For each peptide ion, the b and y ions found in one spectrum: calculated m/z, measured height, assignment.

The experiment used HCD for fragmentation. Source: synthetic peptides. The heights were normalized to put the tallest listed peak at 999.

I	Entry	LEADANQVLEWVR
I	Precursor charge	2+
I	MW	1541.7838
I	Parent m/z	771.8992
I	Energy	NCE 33
mz,rel_int,Annotation
175.1190,65,y1
243.1339,55,b2
314.1711,999,b3
429.1980,730,b4
500.2351,515,b5
614.2780,68,b6
1043.5632,813,y8
1114.6003,410,y9
1229.6273,611,y10
//

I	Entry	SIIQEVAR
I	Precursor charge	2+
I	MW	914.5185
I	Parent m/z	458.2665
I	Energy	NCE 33
mz,rel_int,Annotation
175.1190,222,y1
201.1234,400,b2
246.1561,85,y2
301.6665,20,y5++
314.2074,42,b3
345.2245,222,y3
358.2085,29,y6++
442.2660,10,b4
474.2671,467,y4
571.3086,15,b5
602.3256,797,y5
715.4097,999,y6
828.4938,6,y7
//

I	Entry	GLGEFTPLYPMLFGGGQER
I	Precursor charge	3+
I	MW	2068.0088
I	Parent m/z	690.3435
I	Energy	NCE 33
mz,rel_int,Annotation
171.1128,96,b2
175.1190,161,y1
228.1343,105,b3
357.1768,55,b4
375.6801,39,y7++
489.2416,55,y4
546.2631,318,y5
546.2687,318,y10++
603.2845,999,y6
605.2930,66,b6
627.8004,29,y11++
750.3529,943,y7
815.4298,124,b8
863.4370,371,y8
978.4931,186,b9
994.4775,141,y9
1091.5303,515,y10
1206.5863,87,b11
1254.5936,57,y11
1319.6704,39,b12
1464.7303,33,y13
//

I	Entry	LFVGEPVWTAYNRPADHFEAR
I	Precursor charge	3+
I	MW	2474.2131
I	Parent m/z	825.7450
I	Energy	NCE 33
mz,rel_int,Annotation
175.1190,230,y1
246.1561,270,y2
261.1598,624,b2
330.1666,42,y5++
360.2282,39,b3
546.2922,46,b5
659.3260,701,y5
723.8473,40,y12++
774.3711,172,y13++
867.4108,210,y14++
916.9450,69,y15++
942.4428,141,y8
965.4714,999,y16++
1029.9927,77,y17++
1058.5034,595,y18++
1108.0376,356,y19++
//

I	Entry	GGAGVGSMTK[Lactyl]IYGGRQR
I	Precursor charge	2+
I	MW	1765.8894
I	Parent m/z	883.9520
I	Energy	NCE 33
mz,rel_int,Annotation
115.0502,67,b2
175.1190,18,y1
186.0873,7,b3
243.1088,999,b4
342.1772,952,b5
399.1987,17,b6
684.8563,6,y11++
1281.6732,5,y10
1308.6252,27,b14
1425.7267,112,y12
1524.7952,20,y13
//

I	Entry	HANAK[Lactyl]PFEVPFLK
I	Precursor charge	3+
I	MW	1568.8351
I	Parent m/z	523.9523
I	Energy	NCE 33
mz,rel_int,Annotation
147.1128,127,y1
204.1363,21,y3++
209.1033,518,b2
252.6627,29,y4++
260.1969,188,y2
297.6534,66,b5++
323.1462,153,b3
346.1797,92,b6++
394.1833,403,b4
407.2653,73,y3
488.7787,133,y8++
504.3181,999,y4
594.2994,504,b5
603.3865,185,y5
732.4291,217,y6
838.4206,28,b7
879.4974,230,y7
967.4632,44,b8
976.5502,464,y8
//

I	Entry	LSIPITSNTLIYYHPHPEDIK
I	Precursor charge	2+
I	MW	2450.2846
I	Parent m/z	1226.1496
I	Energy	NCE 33
mz,rel_int,Annotation
147.1128,227,y1
201.1234,164,b2
260.1969,218,y2
375.2238,184,y3
601.3192,876,y5
738.3781,229,y6
835.4308,999,y7
972.4897,303,y8
1069.5494,324,y18++
1298.6165,365,y10
1411.7004,298,y11
1524.7845,276,y12
1927.9548,187,y16
//

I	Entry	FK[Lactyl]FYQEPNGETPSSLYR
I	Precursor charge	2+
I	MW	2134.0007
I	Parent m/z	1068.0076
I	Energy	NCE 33
mz,rel_int,Annotation
175.1190,262,y1
338.1823,50,y2
348.1918,441,b2
495.2602,274,b3
722.3832,151,y6
823.4308,126,y7
952.4734,51,y8
1009.4949,61,y9
1220.5906,999,y11
1349.6332,148,y12
1477.6918,68,y13
1640.7551,114,y14
1787.8235,56,y15
//

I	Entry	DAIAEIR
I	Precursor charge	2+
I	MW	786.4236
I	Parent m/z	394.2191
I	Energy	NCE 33
mz,rel_int,Annotation
175.1190,324,y1
187.0713,185,b2
288.2030,652,y2
300.1554,32,b3
417.2456,160,y3
488.2827,999,y4
601.3668,363,y5
672.4039,22,y6
//

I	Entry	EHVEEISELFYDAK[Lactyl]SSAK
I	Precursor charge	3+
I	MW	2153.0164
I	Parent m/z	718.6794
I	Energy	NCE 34
mz,rel_int,Annotation
147.1128,205,y1
218.1499,91,y2
267.1088,212,b2
305.1819,151,y3
332.1872,34,y6++
366.1772,238,b3
369.1768,28,b6++
389.7007,25,y7++
392.2140,402,y4
477.2142,90,b8++
495.2198,167,b4
592.3301,228,y5
624.2624,465,b5
663.3672,439,y6
709.3459,55,y12++
737.3464,469,b6
778.3941,862,y7
824.3785,135,b7
881.9122,37,b14++
925.4282,57,b15++
941.4575,999,y8
953.4211,619,b8
1066.5051,378,b9
1088.5259,573,y9
1201.6100,79,y10
1213.5735,122,b10
//

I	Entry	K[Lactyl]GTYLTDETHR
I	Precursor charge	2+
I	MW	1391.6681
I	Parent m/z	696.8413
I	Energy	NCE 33
mz,rel_int,Annotation
175.1190,776,y1
258.1448,478,b2
359.1925,693,b3
413.2256,117,y3
542.2681,192,y4
657.2951,379,y5
758.3428,999,y6
871.4268,793,y7
1034.4901,590,y8
1135.5378,308,y9
1192.5593,364,y10
//

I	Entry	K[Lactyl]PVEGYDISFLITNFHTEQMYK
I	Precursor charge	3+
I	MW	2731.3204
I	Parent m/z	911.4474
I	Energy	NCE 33
mz,rel_int,Annotation
147.1128,252,y1
298.1761,363,b2
310.1761,381,y2
397.2445,999,b3
431.2031,31,b7++
441.2166,131,y3
468.7158,114,y7++
526.2871,273,b4
531.2611,125,b9++
542.2501,29,y8++
569.2752,165,y4
583.3086,71,b5
599.2715,68,y9++
649.7953,150,y10++
661.3373,40,b11++
698.3178,197,y5
706.3373,82,y11++
746.3719,166,b6
762.8794,60,y12++
768.4033,36,b13++
799.3655,414,y6
836.4136,52,y13++
861.3989,483,b7
879.9296,52,y14++
898.9589,36,b15++
936.4244,552,y7
967.4883,45,b16++
974.4829,188,b8
993.9851,31,y16++
1061.5150,227,b9
1075.5168,46,y17++
1082.5334,39,b18++
1083.4928,271,y8
1104.0275,71,y18++
1146.5627,27,b19++
1168.5488,64,y19++
1197.5358,353,y9
1208.5834,250,b10
1218.0830,40,y20++
1266.6094,60,y21++
1298.5834,889,y10
1321.6675,130,b11
1411.6675,455,y11
1434.7515,27,b12
1524.7516,204,y12
1671.8199,114,y13
1758.8519,151,y14
//

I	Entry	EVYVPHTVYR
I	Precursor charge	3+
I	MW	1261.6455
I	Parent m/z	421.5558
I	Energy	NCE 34
mz,rel_int,Annotation
175.1190,387,y1
229.1183,30,b2
338.1823,861,y2
386.7086,529,y6++
392.1816,13,b3
436.2429,24,y7++
437.2507,178,y3
538.2984,999,y4
675.3573,429,y5
772.4100,636,y6
//